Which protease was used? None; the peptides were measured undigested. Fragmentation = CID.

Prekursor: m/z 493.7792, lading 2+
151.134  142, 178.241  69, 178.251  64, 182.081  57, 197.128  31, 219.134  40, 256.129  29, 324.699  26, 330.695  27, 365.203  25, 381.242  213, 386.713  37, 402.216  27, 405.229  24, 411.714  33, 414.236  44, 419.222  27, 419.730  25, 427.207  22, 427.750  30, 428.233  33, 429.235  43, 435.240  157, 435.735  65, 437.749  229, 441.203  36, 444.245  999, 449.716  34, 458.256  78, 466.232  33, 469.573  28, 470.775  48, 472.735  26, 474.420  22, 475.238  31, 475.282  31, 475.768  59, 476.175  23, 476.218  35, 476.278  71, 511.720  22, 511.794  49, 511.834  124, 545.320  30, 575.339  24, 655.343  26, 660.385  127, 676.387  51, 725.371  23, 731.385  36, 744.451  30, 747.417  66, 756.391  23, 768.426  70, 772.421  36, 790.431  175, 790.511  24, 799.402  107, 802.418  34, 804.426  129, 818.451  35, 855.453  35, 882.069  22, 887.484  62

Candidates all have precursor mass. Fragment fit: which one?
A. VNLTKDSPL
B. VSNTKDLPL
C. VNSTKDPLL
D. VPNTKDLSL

Candidate D. The number of matched b and y ions is 4 for A, 4 for B, 4 for C and 11 for D.

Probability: 0.99
Annotated peaks:
444.25 y8 2+
790.43 y7
435.24 y8-H2O 2+
768.43 b7
435.74 y8-NH3 2+
887.48 y8
676.39 y6
429.24 y4-H2O
219.13 y2
386.71 y7-H2O 2+
772.42 y7-H2O
855.45 b8
428.23 b8 2+
197.13 b2
419.22 b8-H2O 2+
655.34 b6
575.34 y5